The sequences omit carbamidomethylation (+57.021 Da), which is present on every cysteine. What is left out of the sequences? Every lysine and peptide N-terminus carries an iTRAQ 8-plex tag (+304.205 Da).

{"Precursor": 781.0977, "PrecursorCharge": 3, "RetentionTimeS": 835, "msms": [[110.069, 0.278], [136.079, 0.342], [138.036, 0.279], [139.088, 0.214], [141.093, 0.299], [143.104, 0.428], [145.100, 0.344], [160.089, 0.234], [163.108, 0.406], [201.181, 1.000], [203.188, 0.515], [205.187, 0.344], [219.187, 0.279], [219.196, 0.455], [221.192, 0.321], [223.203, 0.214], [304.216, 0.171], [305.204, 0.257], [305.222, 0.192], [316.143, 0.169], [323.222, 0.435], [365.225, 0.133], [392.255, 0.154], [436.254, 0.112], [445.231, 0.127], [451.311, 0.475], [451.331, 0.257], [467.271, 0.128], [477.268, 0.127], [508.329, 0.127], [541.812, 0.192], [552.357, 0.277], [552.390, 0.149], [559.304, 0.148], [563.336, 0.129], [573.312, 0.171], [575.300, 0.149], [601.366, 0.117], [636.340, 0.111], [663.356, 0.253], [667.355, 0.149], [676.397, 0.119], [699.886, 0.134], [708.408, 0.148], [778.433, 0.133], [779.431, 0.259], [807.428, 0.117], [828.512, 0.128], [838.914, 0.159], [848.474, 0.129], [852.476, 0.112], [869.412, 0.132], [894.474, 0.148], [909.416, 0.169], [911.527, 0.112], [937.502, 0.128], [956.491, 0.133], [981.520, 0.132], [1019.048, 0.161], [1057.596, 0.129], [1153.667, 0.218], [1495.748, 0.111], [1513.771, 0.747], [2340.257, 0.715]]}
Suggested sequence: SKEEAMNDYITK
Posterior probability: 99%
Other possibilities: -
Modified residues: only the fixed ones
Chemical formula: C81[13C]21H169N24[15N]3O32S
Calculated monoisotopic mass: 2340.2763 Da
Precursor mass error: -2.2 ppm
Matched intensity: 17%
Bond coverage: 8 of 11
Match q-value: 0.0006
Neutral mass: 2340.271 Da
Fragment assignments:
451.311,y1
541.812,b4(2+)
552.357,y2
699.886,b7(2+)
828.512,y4
838.914,b9(2+)
1057.596,y6
1153.667,b5
1495.748,b8-18
1513.771,b8

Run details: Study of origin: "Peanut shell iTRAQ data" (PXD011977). The sample comes from Arachis hypogaea. The sample: run type: fraction series; material: shell; extract: high-pH reversed-phase peptide fraction; itraq channels: mixed treatment conditions. The peptides result from digestion with trypsin. The experiment used TripleTOF 5600 as its mass spectrometer.